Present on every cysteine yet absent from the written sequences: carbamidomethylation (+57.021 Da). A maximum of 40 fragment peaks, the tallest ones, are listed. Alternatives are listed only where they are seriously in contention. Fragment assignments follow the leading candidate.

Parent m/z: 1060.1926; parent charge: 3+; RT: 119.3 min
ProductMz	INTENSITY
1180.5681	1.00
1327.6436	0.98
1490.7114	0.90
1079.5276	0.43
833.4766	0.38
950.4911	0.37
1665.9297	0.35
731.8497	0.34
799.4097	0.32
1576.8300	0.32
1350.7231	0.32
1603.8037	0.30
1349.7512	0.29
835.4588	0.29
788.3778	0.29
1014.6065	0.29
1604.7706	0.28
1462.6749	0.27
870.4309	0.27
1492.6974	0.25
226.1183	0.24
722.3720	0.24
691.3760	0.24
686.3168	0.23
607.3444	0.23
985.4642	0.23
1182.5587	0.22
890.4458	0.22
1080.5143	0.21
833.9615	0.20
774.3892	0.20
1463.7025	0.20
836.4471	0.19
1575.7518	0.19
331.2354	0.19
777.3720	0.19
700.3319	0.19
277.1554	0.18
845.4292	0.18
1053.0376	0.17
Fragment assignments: y3 at 331.2354, y5 at 607.3444, y6 at 722.3720, y7 at 835.4588, y8 at 950.4911, y9 at 1079.5276, y10 at 1180.5681, y11 at 1327.6436, y12 at 1490.7114, y13 at 1603.8037, b6 at 700.3319, b7 at 799.4097, b8 at 870.4309, b9 at 985.4642, b13 at 1462.6749, b13^2 at 731.8497, b14 at 1575.7518, b14^2 at 788.3778, internal PQ at 226.1183, internal LY at 277.1554, internal PQTEMV at 686.3168
Hits:
* LPQTEMVADKGYEILYFTEDIDEFAIK: 99%
Mods: none
Calculated monoisotopic mass: 3177.5468 Da
Precursor error: +2.9 ppm
Intensity explained: 62%
Backbone bonds with an ion: 15 of 26
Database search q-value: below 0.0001
Measured neutral mass: 3177.556 Da
Order not shown by the fragments: L1-M6, K10-E13, E23-F24, A25-K27

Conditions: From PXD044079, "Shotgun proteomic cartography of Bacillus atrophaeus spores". Taxon: Bacillus atrophaeus ATCC 9372. Recorded for this sample: strain: ATCC 9372; material: spores; extract: SDS-PAGE single band, trypsin digest. Cleaved with trypsin. Which instrument? Q Exactive HF.